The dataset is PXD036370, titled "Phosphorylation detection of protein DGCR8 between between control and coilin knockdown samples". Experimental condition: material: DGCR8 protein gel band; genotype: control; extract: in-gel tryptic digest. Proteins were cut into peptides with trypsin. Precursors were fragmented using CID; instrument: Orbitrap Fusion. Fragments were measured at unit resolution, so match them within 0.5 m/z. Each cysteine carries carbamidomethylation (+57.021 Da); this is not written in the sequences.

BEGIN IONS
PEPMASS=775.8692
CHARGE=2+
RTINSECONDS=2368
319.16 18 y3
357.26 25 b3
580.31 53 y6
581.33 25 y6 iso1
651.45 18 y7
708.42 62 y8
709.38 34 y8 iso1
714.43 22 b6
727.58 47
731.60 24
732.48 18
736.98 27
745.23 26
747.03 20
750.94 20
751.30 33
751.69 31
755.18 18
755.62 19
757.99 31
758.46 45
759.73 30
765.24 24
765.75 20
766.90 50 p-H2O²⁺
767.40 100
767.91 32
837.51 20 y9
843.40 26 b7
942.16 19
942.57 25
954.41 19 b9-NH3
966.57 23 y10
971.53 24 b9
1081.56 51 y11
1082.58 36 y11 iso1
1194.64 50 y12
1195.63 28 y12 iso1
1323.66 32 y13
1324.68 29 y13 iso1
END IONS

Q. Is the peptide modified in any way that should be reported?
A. None.

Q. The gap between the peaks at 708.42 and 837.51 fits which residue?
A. The distance between the peaks is 129.09, which fits the residue mass of glutamate (E), 129.04.

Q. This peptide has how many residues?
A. The peptide is 15 residues long.

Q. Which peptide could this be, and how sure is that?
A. NLELDEEGAGGFTAK - 99%